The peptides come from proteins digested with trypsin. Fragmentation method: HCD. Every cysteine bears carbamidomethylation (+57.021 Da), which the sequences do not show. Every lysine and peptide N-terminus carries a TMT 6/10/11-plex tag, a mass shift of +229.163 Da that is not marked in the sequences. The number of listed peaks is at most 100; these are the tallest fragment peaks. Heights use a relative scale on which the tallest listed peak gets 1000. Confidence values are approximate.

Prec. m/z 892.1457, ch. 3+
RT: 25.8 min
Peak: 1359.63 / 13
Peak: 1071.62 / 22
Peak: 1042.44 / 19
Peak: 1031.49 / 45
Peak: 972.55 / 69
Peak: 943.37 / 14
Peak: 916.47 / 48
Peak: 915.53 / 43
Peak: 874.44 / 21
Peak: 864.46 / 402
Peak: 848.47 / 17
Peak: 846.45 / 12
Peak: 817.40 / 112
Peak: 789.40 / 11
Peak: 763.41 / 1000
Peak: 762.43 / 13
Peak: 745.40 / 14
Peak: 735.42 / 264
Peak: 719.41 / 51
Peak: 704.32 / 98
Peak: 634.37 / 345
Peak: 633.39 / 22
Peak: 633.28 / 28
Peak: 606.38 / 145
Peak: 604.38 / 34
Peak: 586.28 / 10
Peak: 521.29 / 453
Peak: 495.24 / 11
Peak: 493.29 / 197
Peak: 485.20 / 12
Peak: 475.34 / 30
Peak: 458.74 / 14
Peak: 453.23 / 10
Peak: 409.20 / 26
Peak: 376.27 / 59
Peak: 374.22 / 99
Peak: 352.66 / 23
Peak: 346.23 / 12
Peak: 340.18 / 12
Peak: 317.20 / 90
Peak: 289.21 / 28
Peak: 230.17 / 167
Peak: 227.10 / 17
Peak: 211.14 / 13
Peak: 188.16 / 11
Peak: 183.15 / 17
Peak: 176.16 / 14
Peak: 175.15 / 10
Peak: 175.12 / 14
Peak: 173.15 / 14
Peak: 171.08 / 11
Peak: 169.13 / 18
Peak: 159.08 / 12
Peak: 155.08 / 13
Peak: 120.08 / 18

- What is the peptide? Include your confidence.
  1) GGCEAIVDTGTSLLVGPVDEVK 99%

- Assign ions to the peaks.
  230.17 cleaved tag; 376.27 y1; 475.34 y2; 604.38 y3; 633.28 b4; 704.32 b5; 719.41 y4; 789.40 a6; 817.40 b6; 915.53 y6; 916.47 b7; 972.55 y7; 1031.49 b8; 1071.62 y8; 1359.63 b12-H2O

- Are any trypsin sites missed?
  No site was missed.

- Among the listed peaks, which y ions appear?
  y1, y2, y3, y4, y6, y7 and y8.